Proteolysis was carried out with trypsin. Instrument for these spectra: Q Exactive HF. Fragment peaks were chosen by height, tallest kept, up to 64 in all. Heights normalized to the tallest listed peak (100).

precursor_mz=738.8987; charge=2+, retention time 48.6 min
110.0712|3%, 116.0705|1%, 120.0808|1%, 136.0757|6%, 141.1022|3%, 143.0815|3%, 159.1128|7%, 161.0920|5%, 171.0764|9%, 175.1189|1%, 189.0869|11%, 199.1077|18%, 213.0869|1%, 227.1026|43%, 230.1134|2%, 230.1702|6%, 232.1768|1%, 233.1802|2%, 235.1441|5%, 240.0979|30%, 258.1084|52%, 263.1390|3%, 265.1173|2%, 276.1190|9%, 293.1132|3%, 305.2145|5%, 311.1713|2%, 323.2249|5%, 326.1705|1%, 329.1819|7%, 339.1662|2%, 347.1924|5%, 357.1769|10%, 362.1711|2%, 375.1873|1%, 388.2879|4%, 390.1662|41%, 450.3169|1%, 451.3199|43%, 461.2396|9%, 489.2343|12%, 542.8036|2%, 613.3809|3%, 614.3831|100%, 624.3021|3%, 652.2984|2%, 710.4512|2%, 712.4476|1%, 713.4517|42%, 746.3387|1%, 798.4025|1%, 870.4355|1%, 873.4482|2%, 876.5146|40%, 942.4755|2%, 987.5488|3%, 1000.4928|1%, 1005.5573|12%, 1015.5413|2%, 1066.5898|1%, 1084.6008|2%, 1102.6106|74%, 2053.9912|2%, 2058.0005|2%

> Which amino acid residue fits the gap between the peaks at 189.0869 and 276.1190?
The two peaks differ by 87.0321; this matches serine (S), residue mass 87.0320.

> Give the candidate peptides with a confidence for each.
TSSVPEYVYK[TMTpro]
Chance of being right: 99%
Other contenders: none

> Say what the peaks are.
614.38 → y2
1102.61 → y6
258.11 → b3-H2O
227.10 → internal-PE
451.32 → y1
713.45 → y3
390.17 → internal-PEY
876.51 → y4
199.11 → internal-PE-CO
1005.56 → y5
489.23 → internal-VPEY
189.09 → b2
357.18 → b4-H2O
276.12 → b3
171.08 → b2-H2O
136.08 → Y immonium
235.14 → internal-YV-CO
161.09 → a2
305.21 → tag ion
347.19 → a4
987.55 → y5-H2O
263.14 → internal-YV
293.11 → internal-EY
652.30 → internal-PEYVY
542.80 → y6-H2O^2
1084.60 → y6-H2O
265.12 → internal-EY-CO
375.19 → b4
326.17 → internal-VPE
746.34 → b7-H2O

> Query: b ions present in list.
b2, b3 and b4.

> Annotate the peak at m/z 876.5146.
The ion observed at m/z 876.5146 is y4. It represents the last 4 residues (YVYK), charge 1+.